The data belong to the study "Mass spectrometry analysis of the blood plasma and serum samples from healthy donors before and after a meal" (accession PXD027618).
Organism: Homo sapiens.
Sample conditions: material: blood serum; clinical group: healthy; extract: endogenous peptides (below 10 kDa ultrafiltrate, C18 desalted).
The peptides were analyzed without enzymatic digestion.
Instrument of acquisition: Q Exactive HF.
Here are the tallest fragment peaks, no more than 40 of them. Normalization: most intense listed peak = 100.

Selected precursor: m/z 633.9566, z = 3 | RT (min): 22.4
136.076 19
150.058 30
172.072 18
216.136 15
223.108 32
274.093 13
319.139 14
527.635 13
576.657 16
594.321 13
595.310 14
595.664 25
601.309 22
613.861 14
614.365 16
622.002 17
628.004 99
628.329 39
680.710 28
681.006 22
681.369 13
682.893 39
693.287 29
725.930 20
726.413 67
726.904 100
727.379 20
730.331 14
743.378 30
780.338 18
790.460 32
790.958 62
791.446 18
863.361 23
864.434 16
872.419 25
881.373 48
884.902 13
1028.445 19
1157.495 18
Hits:
  SYNRGDSTFESKSYKM | probable
Calculated mass: 1898.8469 Da
Error: +0.6 ppm
Cleavages seen: 7 of 15
Protein: Fibrinogen alpha chain (FGA, P02671)
Residues: 588-603
Species: Homo sapiens
Fragment matches:
881.373 → b8
223.108 → a2
150.058 → y1
743.378 → y6
693.287 → b6
872.419 → y7
863.361 → b8-H2O
1028.445 → b9
136.076 → imm. Y
780.338 → b7
1157.495 → b10
730.331 → b13++